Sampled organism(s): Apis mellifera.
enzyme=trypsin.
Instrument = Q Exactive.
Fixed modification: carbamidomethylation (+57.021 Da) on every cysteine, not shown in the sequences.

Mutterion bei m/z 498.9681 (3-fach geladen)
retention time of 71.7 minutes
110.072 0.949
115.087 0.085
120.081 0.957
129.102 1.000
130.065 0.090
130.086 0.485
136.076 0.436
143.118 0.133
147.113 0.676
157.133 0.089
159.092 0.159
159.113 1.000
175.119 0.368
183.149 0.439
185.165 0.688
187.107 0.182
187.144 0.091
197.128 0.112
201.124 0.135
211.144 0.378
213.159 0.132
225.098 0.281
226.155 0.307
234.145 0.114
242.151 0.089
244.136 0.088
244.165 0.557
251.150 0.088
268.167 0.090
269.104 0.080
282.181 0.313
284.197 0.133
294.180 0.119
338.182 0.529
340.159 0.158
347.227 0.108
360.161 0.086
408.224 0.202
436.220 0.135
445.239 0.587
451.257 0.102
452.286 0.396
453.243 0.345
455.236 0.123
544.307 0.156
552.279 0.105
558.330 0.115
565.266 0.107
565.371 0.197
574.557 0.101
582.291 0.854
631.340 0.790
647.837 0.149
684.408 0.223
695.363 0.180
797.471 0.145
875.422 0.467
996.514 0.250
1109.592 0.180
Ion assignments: 147.113 is y1, 244.165 is y2, 445.239 is y4, 544.307 is y5, 631.340 is y6, 187.107 is b2, 129.102 is y1-H2O, 130.086 is y1-NH3, 226.155 is y2-H2O, 159.113 is a2, 242.151 is internal-ALG, 282.181 is internal-PLA, 284.197 is internal-LGL, 452.286 is internal-PLALG, 565.371 is internal-PLALGL
First choice: SVPLALGLISVSNPK
ID confidence: 90%
Lower-ranked matches: none
PTMs: none
Molecular formula: C68H119N17O20
Intensity explained: 39%
Source protein: 26S proteasome non-ATPase regulatory subunit 2 (409475, A0A7M7RCJ6)
Precursor neutral mass: 1493.882 Da